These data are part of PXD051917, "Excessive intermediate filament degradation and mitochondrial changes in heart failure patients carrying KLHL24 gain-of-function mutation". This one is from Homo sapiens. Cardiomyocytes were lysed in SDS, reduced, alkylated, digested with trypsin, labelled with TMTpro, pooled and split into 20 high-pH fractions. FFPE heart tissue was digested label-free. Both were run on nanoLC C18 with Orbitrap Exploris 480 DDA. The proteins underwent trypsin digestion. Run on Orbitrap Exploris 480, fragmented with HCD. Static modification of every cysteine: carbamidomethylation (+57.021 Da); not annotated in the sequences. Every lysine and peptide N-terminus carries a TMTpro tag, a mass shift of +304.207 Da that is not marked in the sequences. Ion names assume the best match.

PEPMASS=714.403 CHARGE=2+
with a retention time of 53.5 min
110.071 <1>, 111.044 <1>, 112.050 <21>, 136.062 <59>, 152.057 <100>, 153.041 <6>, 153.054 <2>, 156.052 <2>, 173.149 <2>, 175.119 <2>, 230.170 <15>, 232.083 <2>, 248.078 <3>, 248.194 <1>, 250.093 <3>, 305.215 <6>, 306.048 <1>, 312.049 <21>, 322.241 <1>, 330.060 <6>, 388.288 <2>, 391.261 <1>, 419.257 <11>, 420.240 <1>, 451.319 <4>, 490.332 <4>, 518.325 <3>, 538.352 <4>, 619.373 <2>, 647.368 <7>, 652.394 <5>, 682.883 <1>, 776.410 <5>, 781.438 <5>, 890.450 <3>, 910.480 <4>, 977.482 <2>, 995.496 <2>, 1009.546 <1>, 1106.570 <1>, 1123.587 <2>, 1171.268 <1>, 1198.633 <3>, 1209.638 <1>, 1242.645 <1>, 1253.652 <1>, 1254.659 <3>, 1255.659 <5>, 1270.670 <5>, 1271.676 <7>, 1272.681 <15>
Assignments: 451.319 = y1 +K, 538.352 = y2 +S, 652.394 = y3 +N, 781.438 = y4 +E, 910.480 = y5 +E, 1009.546 = y6 +V, 419.257 = b1 +N, 518.325 = b2 +V, 647.368 = b3 +E, 776.410 = b4 +E, 890.450 = b5 +N, 977.482 = b6 +S, 391.261 = a1, 490.332 = a2, 619.373 = a3, 305.215 = whole tag
Match: NVEENSK (confidence 0.99)
Mods: only the fixed ones | Formula: C48[13C]14H104N12[15N]4O21 | Bond coverage: 6 of 6 | From protein: Biorientation of chromosomes in cell division protein 1-like 1 (BOD1L1, Q8NFC6) | Taxon: Homo sapiens | Precursor neutral mass: 1426.791 Da | Stretches of unproven order: none